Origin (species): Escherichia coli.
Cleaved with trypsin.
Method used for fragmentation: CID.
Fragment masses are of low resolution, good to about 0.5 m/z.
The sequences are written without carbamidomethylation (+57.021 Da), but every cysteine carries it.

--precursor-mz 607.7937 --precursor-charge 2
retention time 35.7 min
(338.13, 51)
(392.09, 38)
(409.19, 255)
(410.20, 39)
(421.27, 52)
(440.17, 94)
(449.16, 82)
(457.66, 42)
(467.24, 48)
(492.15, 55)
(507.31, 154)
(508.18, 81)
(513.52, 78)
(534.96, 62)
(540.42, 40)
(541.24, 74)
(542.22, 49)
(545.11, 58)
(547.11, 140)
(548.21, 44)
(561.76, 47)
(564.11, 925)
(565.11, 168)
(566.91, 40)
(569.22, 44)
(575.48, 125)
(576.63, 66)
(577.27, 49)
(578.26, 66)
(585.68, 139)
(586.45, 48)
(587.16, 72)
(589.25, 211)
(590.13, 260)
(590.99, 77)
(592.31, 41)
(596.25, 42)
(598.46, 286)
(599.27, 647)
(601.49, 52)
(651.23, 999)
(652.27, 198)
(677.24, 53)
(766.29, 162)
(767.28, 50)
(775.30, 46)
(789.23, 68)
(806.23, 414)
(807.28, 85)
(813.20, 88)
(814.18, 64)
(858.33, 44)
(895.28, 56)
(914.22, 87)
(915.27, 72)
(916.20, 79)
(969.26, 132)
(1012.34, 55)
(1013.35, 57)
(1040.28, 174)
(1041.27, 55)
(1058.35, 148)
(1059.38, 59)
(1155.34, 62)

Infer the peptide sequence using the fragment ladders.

A precursor at m/z 607.7937 with charge 2+ means a neutral mass of 1213.573 Da.

From the C-terminus, the y series, with water plus one proton (19.018) as its origin:
y 409.19: +390.17 = a stretch that the mass alone does not identify
y 651.23: +242.04 = a gap that may be E + L/I, or K/Q + N (this step gives no order)
y 766.29: +115.06 = D
y 895.28: +128.99 = E
y 1058.35: +163.07 = Y
Going from the last y ion to the whole peptide (MH+): 156.23 = R

Starting from a proton (1.007), the b series reads from the N-terminus:
b 449.16: +448.15 = a stretch that the mass alone does not identify
b 564.11: +114.95 = D
b 677.24: +113.13 = L/I
b 806.23: +128.99 = E
b 969.26: +163.03 = Y
b 1040.28: +71.02 = A
From the end of the b ladder to the whole peptide (MH+, less water): 156.29 = R

Peptide match RYEDLEYAR; calc. mass 1213.573 Da. Note that the steps do not separate L from I.

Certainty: very high
Peak labels: y3-NH3 = 392.09, y3 = 409.19, y3 isotope = 410.20, b3 = 449.16, b4-NH3 = 547.11, b4-NH3 isotope = 548.21, b4 = 564.11, b4 isotope = 565.11, p-H2O 2+ = 598.46, y5 = 651.23, y5 isotope = 652.27, b5 = 677.24, y6 = 766.29, y6 isotope = 767.28, b6-NH3 = 789.23, b6 = 806.23, b6 isotope = 807.28, y7 = 895.28, b7 = 969.26, a8 = 1012.34, b8 = 1040.28, y8 = 1058.35, y8 isotope = 1059.38